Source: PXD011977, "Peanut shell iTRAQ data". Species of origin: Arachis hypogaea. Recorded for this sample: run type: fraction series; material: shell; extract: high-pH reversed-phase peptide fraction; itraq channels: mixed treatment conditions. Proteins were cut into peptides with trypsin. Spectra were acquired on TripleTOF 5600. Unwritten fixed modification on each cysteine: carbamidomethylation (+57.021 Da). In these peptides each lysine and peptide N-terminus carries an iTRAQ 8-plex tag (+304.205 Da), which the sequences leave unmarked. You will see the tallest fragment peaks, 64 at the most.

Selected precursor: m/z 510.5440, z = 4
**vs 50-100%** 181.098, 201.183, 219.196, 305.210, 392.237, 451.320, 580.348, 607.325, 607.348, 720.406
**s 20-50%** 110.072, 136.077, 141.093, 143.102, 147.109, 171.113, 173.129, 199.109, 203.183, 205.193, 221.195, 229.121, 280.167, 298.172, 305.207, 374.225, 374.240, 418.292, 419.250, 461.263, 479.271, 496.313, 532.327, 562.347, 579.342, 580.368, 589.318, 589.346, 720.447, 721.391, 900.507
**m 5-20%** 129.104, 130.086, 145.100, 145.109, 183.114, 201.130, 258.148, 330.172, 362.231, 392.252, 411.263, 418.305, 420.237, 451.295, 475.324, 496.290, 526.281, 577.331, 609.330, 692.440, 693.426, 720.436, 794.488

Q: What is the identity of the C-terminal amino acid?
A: That is lysine (K).

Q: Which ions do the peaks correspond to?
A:
- y1+ +K, 451.320
- y2+ +E, 580.368
- y4+ +TL, 794.488
- b1+ +S, 392.252
- b2+ +S, 479.271
- b3+ +Q, 607.325
- b4+ +L, 720.406
- y2-H2O+, 562.347
- b2-H2O+, 461.263
- b3-H2O+, 589.318
- b6-H2O+, 900.507
- a3+, 579.342
- internal-PTV, 298.172
- internal-PTVLD, 526.281
- whole tag, 305.210

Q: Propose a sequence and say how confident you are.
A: SSQLPTVLDTLEK (prob. 99%)